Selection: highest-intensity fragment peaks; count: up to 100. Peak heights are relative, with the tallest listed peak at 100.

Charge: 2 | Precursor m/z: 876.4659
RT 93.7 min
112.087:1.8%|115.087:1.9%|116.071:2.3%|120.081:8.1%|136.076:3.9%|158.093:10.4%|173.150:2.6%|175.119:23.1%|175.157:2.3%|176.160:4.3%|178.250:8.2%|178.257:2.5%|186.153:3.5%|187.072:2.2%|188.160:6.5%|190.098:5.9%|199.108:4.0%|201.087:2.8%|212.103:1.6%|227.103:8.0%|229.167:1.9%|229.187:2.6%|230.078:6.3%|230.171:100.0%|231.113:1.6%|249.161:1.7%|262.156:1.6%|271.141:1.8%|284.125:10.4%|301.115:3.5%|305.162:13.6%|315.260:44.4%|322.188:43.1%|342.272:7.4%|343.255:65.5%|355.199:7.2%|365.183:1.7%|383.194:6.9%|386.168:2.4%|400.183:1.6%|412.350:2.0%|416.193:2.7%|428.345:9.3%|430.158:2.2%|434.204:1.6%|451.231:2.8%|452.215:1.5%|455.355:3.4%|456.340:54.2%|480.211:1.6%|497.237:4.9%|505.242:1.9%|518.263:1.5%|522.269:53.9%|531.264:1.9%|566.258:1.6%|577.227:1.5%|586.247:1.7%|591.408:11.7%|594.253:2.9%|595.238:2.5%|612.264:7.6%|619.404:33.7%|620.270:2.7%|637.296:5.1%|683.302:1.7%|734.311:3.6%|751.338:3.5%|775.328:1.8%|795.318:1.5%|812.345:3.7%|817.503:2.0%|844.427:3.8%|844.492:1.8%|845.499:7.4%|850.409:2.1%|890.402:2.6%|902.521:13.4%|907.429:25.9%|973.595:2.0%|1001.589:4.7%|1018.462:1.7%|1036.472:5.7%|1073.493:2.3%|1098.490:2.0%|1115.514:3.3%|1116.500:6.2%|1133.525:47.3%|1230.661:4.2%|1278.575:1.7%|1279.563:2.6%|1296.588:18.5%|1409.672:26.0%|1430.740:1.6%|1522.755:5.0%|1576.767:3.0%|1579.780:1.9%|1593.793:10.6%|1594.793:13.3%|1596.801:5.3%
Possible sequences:
1. (tmt)-ILYPEGVNDAEFR, very high, 99%
PTMs: a TMT 6/10/11-plex tag on the N-terminus; Formula: C77[13C]4H123N18[15N]O24; Calculated mass: 1750.9093 Da; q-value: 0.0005; Protein's organism: Desulfitobacterium hafniense; Precursor neutral mass: 1750.917 Da; Cleavage: one end was not made by the enzyme; Order taken from the database: none
Fragment ions:
112.087	immonium R-NH3
120.081	immonium F
136.076	immonium Y
158.093	y1-NH3
175.119	y1
187.072	internal-EG
199.108	internal-PE-CO
201.087	internal-AE
227.103	internal-PE
230.078	internal-ND
230.171	tag ion
271.141	internal-GVN
284.125	internal-PEG
301.115	internal-NDA
305.162	y2-NH3
315.260	a1
322.188	y2
343.255	b1
383.194	internal-PEGV
386.168	internal-GVND
400.183	internal-EGVN
428.345	a2
430.158	internal-NDAE
434.204	y3-NH3
451.231	y3
456.340	b2
497.237	internal-PEGVN
505.242	y4-NH3
522.269	y4
591.408	a3
612.264	internal-PEGVND
619.404	b3
620.270	y5-NH3
637.296	y5
734.311	y6-NH3
751.338	y6
817.503	a5
845.499	b5
850.409	y7
890.402	y8-NH3
902.521	b6
907.429	y8
973.595	a7
1001.589	b7
1018.462	y9-H2O
1036.472	y9
1115.514	y10-H2O
1116.500	y10-NH3
1133.525	y10
1230.661	b9
1278.575	y11-H2O
1279.563	y11-NH3
1296.588	y11
1409.672	y12
1430.740	b11

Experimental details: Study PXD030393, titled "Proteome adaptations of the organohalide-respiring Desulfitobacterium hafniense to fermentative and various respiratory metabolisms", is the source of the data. The material is from Desulfitobacterium hafniense DCB-2. Enzyme used for proteolysis: trypsin. The spectra come from Orbitrap Fusion Lumos, and fragmentation was by HCD.